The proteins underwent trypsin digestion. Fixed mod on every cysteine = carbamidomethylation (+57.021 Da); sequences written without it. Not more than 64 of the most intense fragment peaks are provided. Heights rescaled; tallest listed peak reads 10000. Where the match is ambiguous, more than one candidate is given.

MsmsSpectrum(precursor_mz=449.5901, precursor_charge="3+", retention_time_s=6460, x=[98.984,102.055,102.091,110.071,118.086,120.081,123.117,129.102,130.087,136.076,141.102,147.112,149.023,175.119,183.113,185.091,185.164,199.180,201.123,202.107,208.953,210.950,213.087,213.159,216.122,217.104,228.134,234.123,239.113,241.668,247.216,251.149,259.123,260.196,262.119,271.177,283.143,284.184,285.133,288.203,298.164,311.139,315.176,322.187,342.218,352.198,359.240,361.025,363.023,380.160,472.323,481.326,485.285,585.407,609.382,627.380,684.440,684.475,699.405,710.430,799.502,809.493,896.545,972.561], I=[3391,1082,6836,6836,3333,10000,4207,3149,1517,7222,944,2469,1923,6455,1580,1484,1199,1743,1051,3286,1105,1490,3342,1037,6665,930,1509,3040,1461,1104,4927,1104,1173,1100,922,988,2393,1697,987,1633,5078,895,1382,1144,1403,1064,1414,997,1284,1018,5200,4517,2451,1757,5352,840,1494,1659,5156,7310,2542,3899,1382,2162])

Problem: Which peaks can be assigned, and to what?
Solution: y1 +R 175.119, y3 +IA 359.240, y4 +L 472.323, y5 +H 609.382, y6 +T 710.430, y7 +V 809.493, y8 +Y 972.561, b2 +IN 228.134, int THL 352.198, immonium H 110.071, immonium F 120.081, immonium Y 136.076

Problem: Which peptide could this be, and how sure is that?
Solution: INFYVTHLIAR 98%

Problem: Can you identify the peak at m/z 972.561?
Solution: Identity of m/z 972.561: y8 - the last 8 residues (YVTHLIAR), charge 1+.

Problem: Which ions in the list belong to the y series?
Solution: y1, y3, y4, y5, y6, y7 and y8.